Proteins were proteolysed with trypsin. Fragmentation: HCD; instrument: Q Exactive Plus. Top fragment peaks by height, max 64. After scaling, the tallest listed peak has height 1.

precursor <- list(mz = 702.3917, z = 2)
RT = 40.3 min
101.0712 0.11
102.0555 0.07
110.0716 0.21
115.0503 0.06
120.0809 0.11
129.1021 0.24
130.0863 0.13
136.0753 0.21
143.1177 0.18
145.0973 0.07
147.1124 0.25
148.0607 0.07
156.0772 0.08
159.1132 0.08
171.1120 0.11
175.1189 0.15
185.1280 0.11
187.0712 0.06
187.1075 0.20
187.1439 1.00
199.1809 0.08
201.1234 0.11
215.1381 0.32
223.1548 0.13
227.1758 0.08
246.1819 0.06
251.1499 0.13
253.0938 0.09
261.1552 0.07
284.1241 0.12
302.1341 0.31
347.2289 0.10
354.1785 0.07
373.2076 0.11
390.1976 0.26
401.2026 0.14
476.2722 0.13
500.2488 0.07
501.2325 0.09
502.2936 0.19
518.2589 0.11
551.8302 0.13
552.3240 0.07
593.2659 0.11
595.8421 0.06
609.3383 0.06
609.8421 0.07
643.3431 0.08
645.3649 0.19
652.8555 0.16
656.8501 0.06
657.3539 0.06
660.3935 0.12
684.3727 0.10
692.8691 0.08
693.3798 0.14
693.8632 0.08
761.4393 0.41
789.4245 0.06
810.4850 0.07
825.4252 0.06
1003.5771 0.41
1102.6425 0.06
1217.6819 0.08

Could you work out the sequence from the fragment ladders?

The precursor ion (m/z 702.3917, charge 2+) has a neutral mass of 1402.769 Da.

y ions: C-terminus first, starting mass water plus a proton (19.018):
y1 147.1124: +128.0946 = K
y2 246.1819: +99.0695 = V
y3 347.2289: +101.0470 = T
y4 476.2722: +129.0433 = E
y6 660.3935: +184.1213 = a gap that could be A + L/I
y7 761.4393: +101.0458 = T
y(n) 1003.5771: +242.1378 = a gap that could be E + L/I, or K + N
y(n) 1102.6425: +99.0654 = V
y(n) 1217.6819: +115.0394 = D
MH+ exceeds the last y ion by 186.09, corresponding to a gap that could be W, or S + V

Series: b; read from: N-terminus; start: a proton (1.007):
b2 187.1075: +186.1002 = a gap that could be S + V
b3 302.1341: +115.0266 = D
b4 401.2026: +99.0685 = V
b(n) 643.3431: +242.1405 = a gap that could be E + L/I, or K + N

Partial sequence: {186.1002}DV{242.1405}T{184.1213}ETVK.

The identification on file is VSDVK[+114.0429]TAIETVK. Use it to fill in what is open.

186.1002 Da is VS, whose residues add up to 186.100.
242.1405 Da is K[+114.0429], whose residues add up to 242.138.
184.1213 Da is AI, whose residues add up to 184.121.
Calculated mass 1402.767 Da; observed 1402.769 Da.

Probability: 0.99
Marked peaks: 147.1124 y1 +K | 246.1819 y2 +V | 347.2289 y3 +T | 476.2722 y4 +E | 660.3935 y6 +AI | 761.4393 y7 +T | 1003.5771 y8 +K[+114.0429] | 502.2936 y8^2+ | 1102.6425 y9 +V | 551.8302 y9^2+ | 1217.6819 y10 +D | 609.3383 y10^2+ | 652.8555 y11^2+ +S | 187.1075 b2 +VS | 302.1341 b3 +D | 401.2026 b4 +V | 643.3431 b5 +K[+114.0429] | 129.1021 y1-18 | 130.0863 y1-17 | 284.1241 b3-18 | 159.1132 a2 | 373.2076 a4 | 693.3798 parent-18^2+ | 102.0555 Imm-E | 609.8421 y10^2+ iso1